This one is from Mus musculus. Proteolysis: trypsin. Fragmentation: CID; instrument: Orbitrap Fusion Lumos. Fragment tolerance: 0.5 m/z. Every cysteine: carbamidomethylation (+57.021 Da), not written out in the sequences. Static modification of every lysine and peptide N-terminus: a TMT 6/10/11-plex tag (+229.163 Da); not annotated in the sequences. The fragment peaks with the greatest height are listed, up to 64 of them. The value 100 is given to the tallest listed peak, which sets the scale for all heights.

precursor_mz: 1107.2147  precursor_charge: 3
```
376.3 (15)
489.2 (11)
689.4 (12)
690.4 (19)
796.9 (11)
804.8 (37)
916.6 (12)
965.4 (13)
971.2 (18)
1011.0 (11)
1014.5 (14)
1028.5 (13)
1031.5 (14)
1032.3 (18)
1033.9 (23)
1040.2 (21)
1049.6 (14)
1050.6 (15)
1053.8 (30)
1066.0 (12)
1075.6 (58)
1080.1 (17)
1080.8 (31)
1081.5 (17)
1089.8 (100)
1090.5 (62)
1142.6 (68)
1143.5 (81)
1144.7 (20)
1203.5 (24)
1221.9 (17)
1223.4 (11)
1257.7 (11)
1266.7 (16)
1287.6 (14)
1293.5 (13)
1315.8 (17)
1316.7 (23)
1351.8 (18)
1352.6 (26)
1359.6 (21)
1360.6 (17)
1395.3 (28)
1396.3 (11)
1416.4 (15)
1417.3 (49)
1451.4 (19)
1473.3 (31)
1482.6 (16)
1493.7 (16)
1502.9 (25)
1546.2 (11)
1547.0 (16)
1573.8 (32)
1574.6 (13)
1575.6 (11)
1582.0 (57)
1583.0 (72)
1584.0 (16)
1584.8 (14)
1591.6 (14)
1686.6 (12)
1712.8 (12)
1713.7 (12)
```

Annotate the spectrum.
- 376.3: y1
- 489.2: y2
- 689.4: y4
- 690.4: b5
- 804.8: y12^2
- 916.6: y6
- 965.4: b8
- 1014.5: y16^2
- 1028.5: y7-NH3
- 1032.3: b18^2
- 1049.6: y17^2
- 1089.8: b19^2
- 1142.6: y8
- 1221.9: y20^2
- 1257.7: y9
- 1266.7: b22^2
- 1287.6: y21^2
- 1293.5: b11
- 1315.8: y22^2
- 1351.8: b24^2
- 1352.6: a12
- 1359.6: y23^2
- 1416.4: b25^2
- 1712.8: b15
- 1713.7: b15 isotope

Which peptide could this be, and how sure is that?
1. SSQASGMSEQASATCPPRDPEQVAELK (0.99)

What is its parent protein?
General vesicular transport factor p115 (Uso1, Q9Z1Z0), residues 765 to 791.